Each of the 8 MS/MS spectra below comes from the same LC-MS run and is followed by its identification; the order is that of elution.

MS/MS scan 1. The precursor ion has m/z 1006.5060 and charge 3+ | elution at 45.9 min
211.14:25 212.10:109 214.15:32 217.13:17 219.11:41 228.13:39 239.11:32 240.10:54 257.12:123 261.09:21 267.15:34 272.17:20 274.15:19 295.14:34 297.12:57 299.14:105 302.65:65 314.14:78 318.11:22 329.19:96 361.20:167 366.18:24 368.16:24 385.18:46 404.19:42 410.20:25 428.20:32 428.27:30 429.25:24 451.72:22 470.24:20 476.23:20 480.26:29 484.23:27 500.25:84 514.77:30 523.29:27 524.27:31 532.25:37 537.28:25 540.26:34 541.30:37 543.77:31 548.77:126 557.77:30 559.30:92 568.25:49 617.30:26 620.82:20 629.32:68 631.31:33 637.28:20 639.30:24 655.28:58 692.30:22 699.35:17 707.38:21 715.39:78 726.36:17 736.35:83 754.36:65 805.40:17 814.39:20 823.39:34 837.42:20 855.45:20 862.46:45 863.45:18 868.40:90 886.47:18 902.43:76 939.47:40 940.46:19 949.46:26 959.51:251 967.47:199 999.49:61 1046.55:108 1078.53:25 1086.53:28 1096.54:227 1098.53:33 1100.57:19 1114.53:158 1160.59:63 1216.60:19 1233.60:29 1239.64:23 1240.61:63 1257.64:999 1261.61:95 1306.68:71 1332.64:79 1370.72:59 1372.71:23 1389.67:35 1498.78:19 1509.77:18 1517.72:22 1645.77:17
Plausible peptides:
1. MEGLHSVNVFFAGQQIPNSPFGVMVGPR via the M+2 peak (near certain)
Fragment matches: y_12 (1257.64) | y_9 (959.51) | b_10-H2O (1096.54) | b_9 (967.47) | b_10 (1114.53) | b_10-H2O²⁺ (548.77) | internal QQ (257.12) | internal PN (212.10) | y_10 (1046.55) | internal PNS (299.14) | y_3 (329.19) | b_11 (1261.61) | y_5 (559.30) | b_8 (868.40) | b_7-H2O (736.35) | b_12 (1332.64) | internal GQQ (314.14) | y_7 (715.39) | y_12²⁺ (629.32) | b_7 (754.36) | y_11 (1160.59) | y_12-NH3 (1240.61) | y_13 (1370.72) | b_6 (655.28) | b_5 (568.25) | internal AGQQ (385.18) | y_8 (862.46) | internal FAGQ (404.19) | internal FA (219.11) | a_9 (939.47) | b_13 (1389.67) | a_5 (540.26) | internal FF (295.14) | internal FF-CO (267.15) | b_15²⁺ (823.39) | b_11²⁺ (631.31) | b_10²⁺ (557.77) | y_10-H2O²⁺ (514.77) | y_9²⁺ (480.26) | a_11 (1233.60) | b_9²⁺ (484.23) | b_9-H2O (949.46) | internal IP (211.14) | internal FFA (366.18) | y_12-H2O (1239.64) | b_14 (1517.72) | b_3 (318.11) | b_2 (261.09) | y_2 (272.17) | b_6-H2O (637.28) | b_15-H2O²⁺ (814.39) | y_12-NH3²⁺ (620.82) | y_14 (1498.78) | b_15 (1645.77) | y_15-NH3²⁺ (805.40) | a_7 (726.36)

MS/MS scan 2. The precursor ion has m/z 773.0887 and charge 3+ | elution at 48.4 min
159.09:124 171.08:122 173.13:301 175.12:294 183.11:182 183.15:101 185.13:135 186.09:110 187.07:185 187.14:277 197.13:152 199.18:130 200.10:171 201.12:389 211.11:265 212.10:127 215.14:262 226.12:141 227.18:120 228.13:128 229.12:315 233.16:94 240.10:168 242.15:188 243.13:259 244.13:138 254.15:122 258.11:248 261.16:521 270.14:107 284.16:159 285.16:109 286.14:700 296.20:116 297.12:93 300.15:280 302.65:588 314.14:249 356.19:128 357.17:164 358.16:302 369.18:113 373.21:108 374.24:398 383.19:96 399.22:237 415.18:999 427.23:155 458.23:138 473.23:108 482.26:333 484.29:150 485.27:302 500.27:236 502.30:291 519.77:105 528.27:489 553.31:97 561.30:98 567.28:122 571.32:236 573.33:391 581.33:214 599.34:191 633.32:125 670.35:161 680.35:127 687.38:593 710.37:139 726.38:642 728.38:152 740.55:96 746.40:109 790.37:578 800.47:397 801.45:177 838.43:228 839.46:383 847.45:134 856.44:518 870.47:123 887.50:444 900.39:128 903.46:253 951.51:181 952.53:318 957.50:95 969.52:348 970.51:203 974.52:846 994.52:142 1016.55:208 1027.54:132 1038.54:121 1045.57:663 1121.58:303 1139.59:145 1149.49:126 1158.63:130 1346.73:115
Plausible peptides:
1. VGELTVEQISTLASSLNAQLNK via the M+2 peak (near certain)
Fragment matches: y_9 (974.52) | b_3 (286.14) | y_10 (1045.57) | y_6 (687.38) | y_2 (261.16) | b_8 (856.44) | y_8 (887.50) | y_3 (374.24) | y_7 (800.47) | y_5 (573.33) | internal TV (201.12) | b_9 (969.52) | b_5-H2O (482.26) | internal VE (229.12) | y_4-NH3 (485.27) | internal TV-CO (173.13) | y_4 (502.30) | internal GEL (300.15) | internal LT-CO (187.14) | internal VE-H2O (211.11) | internal LT (215.14) | internal EL (243.13) | internal NAQ (314.14) | internal EQ (258.11) | b_4 (399.22) | y_11-NH3²⁺ (571.32) | b_5 (500.27) | b_8-H2O (838.43) | b_6-H2O (581.33) | b_6 (599.34) | internal QI (242.15) | internal GE (187.07) | internal TV-H2O (183.11) | b_9-H2O (951.51) | internal AQ (200.10) | internal EQ-H2O (240.10) | internal VEQ (357.17) | y_6-NH3 (670.35) | internal LNAQ (427.23) | b_7 (728.38) | internal LT-H2O (197.13) | y_4-H2O (484.29) | b_11-H2O (1139.59) | b_7-H2O (710.37) | y_2-NH3 (244.13) | internal TVEQ (458.23) | internal LA (185.13) | y_10-H2O (1027.54) | internal QLN (356.19) | internal LN (228.13) | y_8-NH3 (870.47) | b_10-H2O (1038.54) | y_13 (1346.73) | internal NA (186.09) | internal STLA (373.21) | y_9-NH3 (957.50)

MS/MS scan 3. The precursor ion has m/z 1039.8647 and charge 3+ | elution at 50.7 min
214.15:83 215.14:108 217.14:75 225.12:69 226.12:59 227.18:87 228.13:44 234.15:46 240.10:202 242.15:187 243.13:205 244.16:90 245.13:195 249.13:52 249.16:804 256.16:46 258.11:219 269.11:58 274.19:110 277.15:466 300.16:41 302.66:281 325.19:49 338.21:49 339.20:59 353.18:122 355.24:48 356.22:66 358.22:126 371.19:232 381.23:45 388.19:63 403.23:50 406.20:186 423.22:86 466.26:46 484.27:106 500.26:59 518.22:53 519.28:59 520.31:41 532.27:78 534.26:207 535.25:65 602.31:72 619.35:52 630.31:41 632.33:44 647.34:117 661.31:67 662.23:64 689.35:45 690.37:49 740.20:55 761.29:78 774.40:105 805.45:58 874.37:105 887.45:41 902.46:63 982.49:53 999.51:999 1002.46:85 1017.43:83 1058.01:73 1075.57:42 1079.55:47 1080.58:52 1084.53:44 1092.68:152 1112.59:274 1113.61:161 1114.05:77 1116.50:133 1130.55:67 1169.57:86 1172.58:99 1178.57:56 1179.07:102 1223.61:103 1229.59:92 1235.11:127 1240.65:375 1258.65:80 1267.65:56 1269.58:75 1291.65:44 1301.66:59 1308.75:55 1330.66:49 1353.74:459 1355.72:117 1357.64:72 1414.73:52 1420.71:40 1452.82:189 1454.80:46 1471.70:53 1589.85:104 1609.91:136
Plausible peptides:
1. YLEQILELYDDMHVIQLPQLEEEVR via the M+2 peak (near certain)
Fragment matches: y_8 (999.51) | a_2 (249.16) | b_2 (277.15) | y_11 (1353.74) | y_10 (1240.65) | y_9 (1112.59) | internal LEQ (371.19) | internal EQ (258.11) | b_4 (534.26) | internal LE (243.13) | internal EQ-H2O (240.10) | y_12 (1452.82) | internal QI (242.15) | b_3 (406.20) | y_20²⁺ (1235.11) | internal LEQ-H2O (353.18) | b_5 (647.34) | y_2 (274.19) | internal LE-CO (215.14) | internal LEQI (484.27) | y_6 (774.40) | y_13 (1589.85) | y_10-NH3 (1223.61) | y_19²⁺ 13C (1179.07) | internal IL (227.18) | y_19-H2O²⁺ (1169.57) | internal QI-CO (214.15) | y_4 (532.27) | y_18²⁺ (1114.05) | internal LE-H2O (225.12) | y_5 (661.31) | internal ILE (356.22) | b_3-H2O (388.19) | y_7 (902.46) | internal PQ (226.12) | internal LELY (519.28) | y_8²⁺ (500.26) | internal QLP (339.20) | internal MH (269.11) | y_19²⁺ (1178.57) | y_8-NH3 (982.49) | y_3 (403.23) | internal ILE-H2O (338.21) | y_21²⁺ (1291.65) | b_5-NH3 (630.31)

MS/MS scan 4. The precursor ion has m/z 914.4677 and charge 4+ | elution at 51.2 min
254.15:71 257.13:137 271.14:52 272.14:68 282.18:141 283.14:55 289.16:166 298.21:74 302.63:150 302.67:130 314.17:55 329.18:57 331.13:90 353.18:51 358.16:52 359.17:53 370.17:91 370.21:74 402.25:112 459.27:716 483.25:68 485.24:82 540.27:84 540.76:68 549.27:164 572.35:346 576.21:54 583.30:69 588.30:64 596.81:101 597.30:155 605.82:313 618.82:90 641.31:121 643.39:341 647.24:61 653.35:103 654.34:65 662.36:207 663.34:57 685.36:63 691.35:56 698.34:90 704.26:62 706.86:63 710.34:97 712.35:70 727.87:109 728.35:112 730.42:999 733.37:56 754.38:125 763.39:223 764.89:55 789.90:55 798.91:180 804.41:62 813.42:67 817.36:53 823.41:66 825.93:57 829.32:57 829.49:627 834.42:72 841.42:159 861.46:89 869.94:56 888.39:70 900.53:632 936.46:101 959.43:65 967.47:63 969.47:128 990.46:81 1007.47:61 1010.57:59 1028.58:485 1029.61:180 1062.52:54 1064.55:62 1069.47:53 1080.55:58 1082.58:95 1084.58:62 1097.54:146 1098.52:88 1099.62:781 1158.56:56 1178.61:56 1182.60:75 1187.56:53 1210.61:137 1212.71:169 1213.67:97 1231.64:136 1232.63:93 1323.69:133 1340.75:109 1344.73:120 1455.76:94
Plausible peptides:
1. SRDPNASIQQLLMAAAAGGMSQDQIAQAVSALGLNR via the M+1 peak (very likely)
Fragment matches: y_7 (730.42) | y_11 (1099.62) | y_4 (459.27) | y_9 (900.53) | y_8 (829.49) | y_10 (1028.58) | y_5 (572.35) | y_6 (643.39) | b_11²⁺ (605.82) | b_14²⁺ (763.39) | b_12²⁺ (662.36) | b_15²⁺ (798.91) | y_12 (1212.71) | y_2 (289.16) | b_10²⁺ (549.27) | b_8 (841.42) | b_11-NH3²⁺ (597.30) | b_10 (1097.54) | internal QQ (257.13) | b_11 (1210.61) | b_12 (1323.69) | b_9 (969.47) | b_14-H2O²⁺ (754.38) | b_6 (641.31) | y_3 (402.25) | y_13 (1340.75) | b_13²⁺ (727.87) | b_12-H2O²⁺ (653.35) | b_11-H2O²⁺ (596.81) | y_11-NH3 (1082.58) | internal PNAS (370.17) | internal SQD (331.13) | b_10-H2O²⁺ (540.27) | b_9²⁺ (485.24) | b_16²⁺ (834.42) | b_10-NH3²⁺ (540.76) | internal PNASI (483.25) | y_2-NH3 (272.14) | a_8 (813.42) | b_8-H2O (823.41) | y_10-H2O (1010.57) | internal SIQ (329.18) | b_17²⁺ (869.94) | b_15-H2O²⁺ (789.90) | internal PNA (283.14) | b_3 (359.17) | internal AQA (271.14)

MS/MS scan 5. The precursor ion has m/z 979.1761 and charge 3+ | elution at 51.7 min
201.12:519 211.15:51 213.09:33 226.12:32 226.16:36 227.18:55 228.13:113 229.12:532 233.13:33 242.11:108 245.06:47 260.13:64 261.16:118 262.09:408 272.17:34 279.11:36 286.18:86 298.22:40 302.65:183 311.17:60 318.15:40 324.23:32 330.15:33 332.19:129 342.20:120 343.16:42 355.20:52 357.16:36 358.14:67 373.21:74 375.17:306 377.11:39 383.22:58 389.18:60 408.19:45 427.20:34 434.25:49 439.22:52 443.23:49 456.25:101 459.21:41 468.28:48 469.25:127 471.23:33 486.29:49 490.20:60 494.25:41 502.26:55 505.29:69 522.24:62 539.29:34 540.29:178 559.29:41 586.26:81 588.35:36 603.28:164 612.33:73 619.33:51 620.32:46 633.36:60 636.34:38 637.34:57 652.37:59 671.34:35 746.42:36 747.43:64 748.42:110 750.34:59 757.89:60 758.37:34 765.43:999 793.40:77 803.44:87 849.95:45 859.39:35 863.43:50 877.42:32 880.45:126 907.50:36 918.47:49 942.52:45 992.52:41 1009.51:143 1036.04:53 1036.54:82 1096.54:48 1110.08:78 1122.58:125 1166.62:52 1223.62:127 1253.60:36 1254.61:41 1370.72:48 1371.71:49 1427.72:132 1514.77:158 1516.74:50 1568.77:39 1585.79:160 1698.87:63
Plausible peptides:
1. DLINM[Oxidation]LFSTALLASGFTLEDPKAHANK via the M+2 peak (near certain)
Fragment matches: y_7 (765.43) | b_2 (229.12) | a_2 (201.12) | internal NM[Oxidation] (262.09) | internal INM[Oxidation] (375.17) | y_5 (540.29) | b_5 (603.28) | y_15 (1585.79) | y_14 (1514.77) | y_9 (1009.51) | y_13 (1427.72) | y_3 (332.19) | y_4 (469.25) | y_11 (1223.62) | y_8 (880.45) | y_10 (1122.58) | b_3 (342.20) | y_2 (261.16) | internal IN (228.13) | y_7-NH3 (748.42) | internal STA-H2O (242.11) | b_4 (456.25) | internal TAL (286.18) | y_20²⁺ 13C (1036.54) | b_5-NH3 (586.26) | y_15²⁺ (793.40) | internal STAL (373.21) | y_11²⁺ (612.33) | internal PKAHA (505.29) | internal STA (260.13) | y_16 (1698.87) | internal NM[Oxidation]LF (522.24) | y_14²⁺ (757.89) | b_6-CH4SO (652.37) | y_7²⁺ (383.22) | internal LI (227.18) | y_20²⁺ (1036.04) | b_4-NH3 (439.22) | internal PKAHAN (619.33) | b_7 (863.43) | internal PKAH (434.25) | y_12 13C (1371.71) | y_12 (1370.72) | y_16²⁺ (849.95) | internal M[Oxidation]LF (408.19) | y_19²⁺ (992.52) | y_15-NH3 (1568.77) | internal PK (226.16) | internal DP (213.09)

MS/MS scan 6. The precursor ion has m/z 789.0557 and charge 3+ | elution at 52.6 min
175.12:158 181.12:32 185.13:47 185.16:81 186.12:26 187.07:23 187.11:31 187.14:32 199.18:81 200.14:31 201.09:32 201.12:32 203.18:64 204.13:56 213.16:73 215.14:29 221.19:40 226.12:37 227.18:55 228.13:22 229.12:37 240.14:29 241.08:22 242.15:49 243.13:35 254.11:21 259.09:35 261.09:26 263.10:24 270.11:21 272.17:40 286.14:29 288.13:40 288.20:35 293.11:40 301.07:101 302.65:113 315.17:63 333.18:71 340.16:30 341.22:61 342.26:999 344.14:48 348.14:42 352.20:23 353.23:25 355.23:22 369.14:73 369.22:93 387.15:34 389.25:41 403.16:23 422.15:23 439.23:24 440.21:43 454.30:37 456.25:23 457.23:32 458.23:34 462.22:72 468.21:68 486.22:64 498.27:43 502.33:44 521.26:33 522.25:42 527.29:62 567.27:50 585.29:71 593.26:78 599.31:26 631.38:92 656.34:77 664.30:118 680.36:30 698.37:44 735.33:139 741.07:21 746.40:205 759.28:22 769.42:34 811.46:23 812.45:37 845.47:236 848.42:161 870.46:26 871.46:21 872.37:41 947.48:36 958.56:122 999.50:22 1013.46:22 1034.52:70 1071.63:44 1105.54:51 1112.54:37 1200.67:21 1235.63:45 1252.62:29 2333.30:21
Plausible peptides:
1. EAADVVLLDDAFASVLAAMEEGK via the M+1 peak (very likely)
Fragment matches: y_8 (848.42) | y_7 (735.33) | y_6 (664.30) | y_5 (593.26) | b_4-H2O (369.14) | y_4 (462.22) | b_6 (585.29) | y_3 (333.18) | y_10 (1034.52) | b_5-H2O (468.21) | b_5 (486.22) | y_3-H2O (315.17) | y_2 (204.13) | y_11 (1105.54) | b_6-H2O (567.27) | internal LDD (344.14) | b_7 (698.37) | b_8 13C (812.45) | b_11 (1112.54) | y_9 (947.48) | b_4 (387.15) | internal LLDD (457.23) | b_2 (201.09) | y_2-NH3 (187.11) | b_7-H2O (680.36) | y_12 (1252.62) | internal ADV (286.14) | y_2-H2O (186.12) | b_8 (811.46) | internal AAME (403.16) | internal VLAA (355.23) | b_3-H2O (254.11)

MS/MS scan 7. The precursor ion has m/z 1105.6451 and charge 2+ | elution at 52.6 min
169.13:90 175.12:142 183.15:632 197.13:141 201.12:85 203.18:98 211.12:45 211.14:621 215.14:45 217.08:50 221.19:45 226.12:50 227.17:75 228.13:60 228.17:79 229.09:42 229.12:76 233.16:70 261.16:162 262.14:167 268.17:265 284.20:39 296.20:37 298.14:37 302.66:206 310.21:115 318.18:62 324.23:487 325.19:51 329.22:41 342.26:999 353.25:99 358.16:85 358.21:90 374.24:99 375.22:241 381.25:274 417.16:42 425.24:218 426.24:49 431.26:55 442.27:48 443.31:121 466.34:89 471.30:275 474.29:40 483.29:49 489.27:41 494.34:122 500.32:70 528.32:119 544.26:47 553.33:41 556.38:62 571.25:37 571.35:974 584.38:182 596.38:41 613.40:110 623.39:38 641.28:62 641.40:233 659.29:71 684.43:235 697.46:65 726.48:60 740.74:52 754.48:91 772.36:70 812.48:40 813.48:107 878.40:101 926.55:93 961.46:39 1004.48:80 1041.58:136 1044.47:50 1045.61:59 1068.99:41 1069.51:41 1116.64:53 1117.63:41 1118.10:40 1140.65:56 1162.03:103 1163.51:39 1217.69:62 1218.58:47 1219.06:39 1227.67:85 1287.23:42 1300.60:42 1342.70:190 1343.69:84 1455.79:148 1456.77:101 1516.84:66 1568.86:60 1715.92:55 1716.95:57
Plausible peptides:
1. GIPILFLIDSVDLELPVLDK via the M+1 peak (near certain)
Fragment matches: y_5 (571.35) | internal IPI (324.23) | internal PILF (471.30) | b_4 (381.25) | b_3 (268.17) | y_3 (375.22) | y_6 (684.43) | b_6 (641.40) | internal PVLD (425.24) | y_12 (1342.70) | internal PILFL (584.38) | y_2 (262.14) | y_13 (1455.79) | y_9 (1041.58) | b_5 (494.34) | internal LPV (310.21) | a_6 (613.40) | y_7 (813.48) | a_4 (353.25) | internal ILF (374.24) | y_8 (926.55) | b_7 (754.48) | a_5 (466.34) | y_11 (1227.67) | internal DLE (358.16) | internal PILFLI (697.46) | y_14 (1568.86) | y_10 (1140.65) | y_15 (1715.92) | internal DSVD (417.16) | y_5-H2O (553.33) | y_4 (474.29) | b_6-H2O (623.39)

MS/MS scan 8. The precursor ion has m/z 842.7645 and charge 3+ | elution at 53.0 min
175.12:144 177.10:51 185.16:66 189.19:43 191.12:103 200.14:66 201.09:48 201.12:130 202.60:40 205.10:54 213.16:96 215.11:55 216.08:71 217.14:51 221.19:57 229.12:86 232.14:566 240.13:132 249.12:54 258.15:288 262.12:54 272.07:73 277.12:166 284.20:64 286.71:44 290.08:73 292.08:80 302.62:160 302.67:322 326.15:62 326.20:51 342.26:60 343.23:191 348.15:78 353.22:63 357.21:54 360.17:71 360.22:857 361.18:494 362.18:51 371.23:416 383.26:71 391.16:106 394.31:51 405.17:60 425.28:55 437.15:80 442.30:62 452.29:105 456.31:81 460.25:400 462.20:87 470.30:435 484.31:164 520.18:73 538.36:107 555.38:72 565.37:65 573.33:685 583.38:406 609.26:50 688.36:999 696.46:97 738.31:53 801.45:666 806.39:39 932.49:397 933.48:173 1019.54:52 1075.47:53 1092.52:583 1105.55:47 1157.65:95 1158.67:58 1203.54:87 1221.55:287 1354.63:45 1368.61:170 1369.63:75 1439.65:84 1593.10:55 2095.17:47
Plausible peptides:
1. ISGLLVIGGFEAFEC[Carbamidomethyl]MIDLVEGR via the M+1 peak (near certain)
Fragment matches: y_6 (688.36) | y_5 (573.33) | y_7 (801.45) | y_9 (1092.52) | y_2 (232.14) | y_3 (361.18) | b_4 (371.23) | b_6 (583.38) | y_4 (460.25) | y_8 (932.49) | b_3 (258.15) | y_10 (1221.55) | a_4 (343.23) | y_11 (1368.61) | internal FE (277.12) | b_5 (484.31) | y_1 (175.12) | b_3-H2O (240.13) | b_2 (201.12) | internal GGFE (391.16) | b_7 (696.46) | internal LV (213.16) | b_12 (1157.65) | y_10-H2O (1203.54) | internal ID (229.12) | y_12 (1439.65) | a_5 (456.31) | internal FEC[Carbamidomethyl] (437.15) | internal C[Carbamidomethyl]M (292.08) | internal FEA (348.15) | internal EC[Carbamidomethyl] (290.08) | internal EC[Carbamidomethyl]-H2O (272.07) | a_6 (555.38) | internal GLLV (383.26) | internal LV-CO (185.16) | b_6-H2O (565.37) | internal GLL (284.20) | b_4-H2O (353.22) | y_2-NH3 (215.11) | internal GGF (262.12) | internal GF (205.10) | internal FE-CO (249.12) | y_9-NH3 (1075.47) | internal GF-CO (177.10) | internal EA (201.09)

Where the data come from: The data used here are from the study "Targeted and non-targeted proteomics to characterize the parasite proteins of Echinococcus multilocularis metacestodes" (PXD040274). The analysed material came from Echinococcus multilocularis. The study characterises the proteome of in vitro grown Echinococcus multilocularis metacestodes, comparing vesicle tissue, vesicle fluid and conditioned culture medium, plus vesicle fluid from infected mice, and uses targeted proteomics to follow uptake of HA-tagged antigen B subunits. Recorded for this sample: material: metacestode vesicle tissue; method: nanoLC C18, Q Exactive, data-dependent label-free. The sample was digested using trypsin. Precursors were fragmented using HCD.